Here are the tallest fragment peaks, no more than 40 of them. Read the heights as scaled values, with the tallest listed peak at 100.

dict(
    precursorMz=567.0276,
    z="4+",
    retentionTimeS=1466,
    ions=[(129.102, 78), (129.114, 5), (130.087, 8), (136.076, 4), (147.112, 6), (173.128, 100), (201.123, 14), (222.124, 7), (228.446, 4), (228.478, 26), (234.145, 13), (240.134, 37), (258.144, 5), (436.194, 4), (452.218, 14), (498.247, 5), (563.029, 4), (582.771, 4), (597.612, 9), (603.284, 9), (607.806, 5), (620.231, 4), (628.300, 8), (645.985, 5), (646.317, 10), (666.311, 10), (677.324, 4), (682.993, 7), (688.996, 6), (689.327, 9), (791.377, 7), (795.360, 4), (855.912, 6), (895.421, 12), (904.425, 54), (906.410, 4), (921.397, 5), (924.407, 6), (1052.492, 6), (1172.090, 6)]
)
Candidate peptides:
1) SLEKPEGSEKQKEEVDSMSK, secure
Share of listed intensity explained: 79%
Organism: Homo sapiens
Annotation:
ion	m/z
y1-H2O	129.10
y1-NH3	130.09
y1	147.11
a2	173.13
b2	201.12
y2	234.15
EK-H2O internal	240.13
EK internal	258.14
y4	452.22
y16 3+	603.28
y17 3+	645.99
y11-NH3 2+	646.32
y6	666.31
y18 3+	689.00
y18 3+ isotope	689.33
y14 2+	791.38
y7	795.36
y15 2+	855.91
y16-H2O 2+	895.42
y16 2+	904.43
y8	924.41
y9	1052.49

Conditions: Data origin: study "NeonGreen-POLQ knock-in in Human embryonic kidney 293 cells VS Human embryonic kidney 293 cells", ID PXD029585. Organism of origin: Homo sapiens. Sample conditions: strain: HEK-293T; material: nuclear extract; extract: mNeonGreen-Trap immunoprecipitation. Digest: trypsin. Instrument: Orbitrap Exploris 480; fragmentation: HCD.